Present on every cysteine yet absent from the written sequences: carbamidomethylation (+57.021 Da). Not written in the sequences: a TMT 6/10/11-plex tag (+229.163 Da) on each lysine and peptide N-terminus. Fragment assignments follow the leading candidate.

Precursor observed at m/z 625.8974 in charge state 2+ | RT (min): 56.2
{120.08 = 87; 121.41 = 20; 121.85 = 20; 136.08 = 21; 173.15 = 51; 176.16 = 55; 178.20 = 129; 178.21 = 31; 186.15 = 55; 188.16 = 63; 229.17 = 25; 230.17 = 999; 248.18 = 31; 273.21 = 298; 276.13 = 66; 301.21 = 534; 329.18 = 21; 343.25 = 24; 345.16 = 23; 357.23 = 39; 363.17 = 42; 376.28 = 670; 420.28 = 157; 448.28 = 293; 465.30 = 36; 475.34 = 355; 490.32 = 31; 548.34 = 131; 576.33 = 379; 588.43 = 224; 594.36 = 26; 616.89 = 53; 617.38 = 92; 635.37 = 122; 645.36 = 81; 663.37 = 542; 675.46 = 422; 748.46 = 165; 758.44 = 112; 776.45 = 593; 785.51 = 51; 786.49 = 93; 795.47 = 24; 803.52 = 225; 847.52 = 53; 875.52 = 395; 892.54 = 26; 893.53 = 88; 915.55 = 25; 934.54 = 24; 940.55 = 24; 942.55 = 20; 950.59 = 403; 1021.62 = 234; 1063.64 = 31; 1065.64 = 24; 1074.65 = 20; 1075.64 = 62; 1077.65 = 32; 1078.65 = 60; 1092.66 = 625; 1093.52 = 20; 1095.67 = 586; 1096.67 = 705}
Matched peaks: 376.28 = y1 +K; 475.34 = y2 +V; 588.43 = y3 +L; 675.46 = y4 +S; 803.52 = y5 +Q; 950.59 = y6 +F; 301.21 = b1 +A; 448.28 = b2 +F; 576.33 = b3 +Q; 663.37 = b4 +S; 776.45 = b5 +L; 875.52 = b6 +V; 785.51 = y5-H2O; 786.49 = y5-NH3; 645.36 = b4-H2O; 758.44 = b5-H2O; 273.21 = a1; 420.28 = a2; 548.34 = a3; 635.37 = a4; 748.46 = a5; 847.52 = a6; 616.89 = parent-H2O^2; 617.38 = parent-NH3^2; 276.13 = internal FQ; 329.18 = internal QSL; 345.16 = internal FQS-H2O; 363.17 = internal FQS; 120.08 = Imm-F; 230.17 = intact tag
Hits:
- AFQSLVK (prob. 0.99)
PTMs: only the fixed ones; Formula: C53[13C]8H101N11[15N]2O14; Calculated mass: 1249.7800 Da; Intensity explained: 70%; Order taken from the database: none

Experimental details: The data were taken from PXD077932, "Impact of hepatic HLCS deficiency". This one is from Mus musculus. Recorded for this sample: run type: fraction series; material: liver; genotype: Hlcs floxed; time: 24 h fasted; tmt mix: eGFP-injected control and iCre-injected Hlcs liver knockout; fraction: 12. The proteins were cleaved with trypsin. Run on Orbitrap Fusion Lumos, fragmented with HCD.